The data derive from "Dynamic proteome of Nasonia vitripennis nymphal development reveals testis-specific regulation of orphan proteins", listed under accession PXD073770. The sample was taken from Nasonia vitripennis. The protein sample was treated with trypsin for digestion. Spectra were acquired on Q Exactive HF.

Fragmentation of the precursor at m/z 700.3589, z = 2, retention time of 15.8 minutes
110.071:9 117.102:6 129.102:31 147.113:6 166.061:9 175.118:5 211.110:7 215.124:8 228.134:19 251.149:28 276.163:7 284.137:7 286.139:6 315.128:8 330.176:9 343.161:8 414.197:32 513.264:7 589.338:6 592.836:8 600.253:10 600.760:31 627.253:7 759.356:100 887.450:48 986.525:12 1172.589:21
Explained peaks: y1 +R (175.118) | y6 (759.356) | y7 +K (887.450) | y8 +V (986.525) | y10 +DA (1172.589) | b2 +VQ (228.134) | b3 +D (343.161) | b4 +A (414.197) | b5 +V (513.264) | b2-NH3 (211.110) | DAV internal (286.139) | QDA internal (315.128)
Interpretation: VQDAVKPC(cam)NVNR
Confidence in the match: 0.99
Could also be: none
PTMs: carbamidomethylation on C8
Chemical formula: C57H98N20O19S
Intensity explained: 60%
Bonds covered: 6 of 11
Protein: MICOS complex subunit MIC19 (100116843, A0A7M7LUA7)
Order taken from the database: V1-Q2, P7-N11